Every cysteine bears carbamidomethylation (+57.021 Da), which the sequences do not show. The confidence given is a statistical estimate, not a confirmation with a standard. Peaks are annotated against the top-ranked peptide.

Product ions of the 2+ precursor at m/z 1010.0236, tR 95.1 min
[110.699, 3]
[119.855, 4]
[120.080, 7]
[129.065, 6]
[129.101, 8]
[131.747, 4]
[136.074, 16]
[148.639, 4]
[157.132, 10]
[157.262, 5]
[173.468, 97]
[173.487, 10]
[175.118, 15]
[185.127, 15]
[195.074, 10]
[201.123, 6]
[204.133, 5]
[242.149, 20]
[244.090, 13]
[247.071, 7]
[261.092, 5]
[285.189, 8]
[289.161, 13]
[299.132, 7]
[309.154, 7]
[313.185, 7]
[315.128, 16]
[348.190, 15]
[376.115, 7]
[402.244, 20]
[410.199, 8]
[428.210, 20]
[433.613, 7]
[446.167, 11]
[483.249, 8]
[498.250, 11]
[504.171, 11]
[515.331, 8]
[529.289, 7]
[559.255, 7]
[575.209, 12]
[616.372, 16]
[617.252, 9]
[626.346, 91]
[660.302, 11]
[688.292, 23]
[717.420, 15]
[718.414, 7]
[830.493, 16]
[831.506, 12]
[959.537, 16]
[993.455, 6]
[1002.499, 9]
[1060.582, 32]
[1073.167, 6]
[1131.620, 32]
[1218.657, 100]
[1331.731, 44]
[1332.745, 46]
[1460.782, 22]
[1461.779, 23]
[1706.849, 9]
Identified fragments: 175.12 = y1+ +R, 289.16 = y2+ +N, 402.24 = y3+ +L, 515.33 = y4+ +I, 616.37 = y5+ +T, 717.42 = y6+ +T, 830.49 = y7+ +L, 959.54 = y8+ +E, 1060.58 = y9+ +T, 1131.62 = y10+ +A, 1218.66 = y11+ +S, 1331.73 = y12+ +I, 1460.78 = y13+ +E, 1706.85 = y15+ +DM, 185.13 = b2+ +LA, 242.15 = b3+ +G, 313.19 = b4+ +A, 428.21 = b5+ +D, 559.26 = b6+ +M, 688.29 = b7+ +E, 410.20 = b5-H2O+, 157.13 = a2+, 285.19 = a4+, 129.07 = int(AG), 201.12 = int(IS), 244.09 = int(GAD), 247.07 = int(DM), 315.13 = int(AGAD), 376.12 = int(DME), 1332.75 = y12+ iso1, 1461.78 = y13+ iso1
Leading candidate: LAGADMEISATELTTILNR
How sure: 99%
Modifications: none
Molecular formula: C85H147N23O31S
Theoretical neutral mass: 2018.0354 Da
Intensity explained: 59%
Cleavages seen: 17 of 18
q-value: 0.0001
Neutral mass: 2018.033 Da

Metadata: Taxon: Labeo rohita. Sample details: material: intestine tissue; treatment: vehicle (PBS injection); time: 48 hours post infection. Proteins were proteolysed with trypsin. Instrument: Orbitrap Fusion (fragmentation by HCD).